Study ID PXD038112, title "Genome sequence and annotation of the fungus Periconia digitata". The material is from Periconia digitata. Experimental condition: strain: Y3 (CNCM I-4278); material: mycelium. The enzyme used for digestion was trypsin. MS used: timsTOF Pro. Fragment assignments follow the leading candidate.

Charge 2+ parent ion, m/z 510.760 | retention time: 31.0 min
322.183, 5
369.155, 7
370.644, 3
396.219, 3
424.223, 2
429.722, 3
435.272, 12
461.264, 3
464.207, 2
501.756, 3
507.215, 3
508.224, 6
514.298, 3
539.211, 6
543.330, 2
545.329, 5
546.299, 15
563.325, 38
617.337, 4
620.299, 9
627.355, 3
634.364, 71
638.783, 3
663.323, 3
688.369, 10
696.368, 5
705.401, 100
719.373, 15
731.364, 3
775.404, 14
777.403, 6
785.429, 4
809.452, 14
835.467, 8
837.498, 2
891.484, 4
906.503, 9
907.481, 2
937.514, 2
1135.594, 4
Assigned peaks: {"322.183": "y2+", "435.272": "y3+", "563.325": "y4+", "634.364": "y5+", "705.401": "y6+", "891.484": "y7+", "546.299": "y4-NH3+", "617.337": "y5-NH3+", "688.369": "y6-NH3+", "369.155": "b3-H2O+", "501.756": "precursor-H2O++"}
Call: EWAAQLFR - 99%
Modified residues: none | Formula: C48H69N13O12 | Calculated mass: 1019.5189 Da | Matched intensity: 64% | Organism: Periconia digitata | Order taken from the database: F7-R8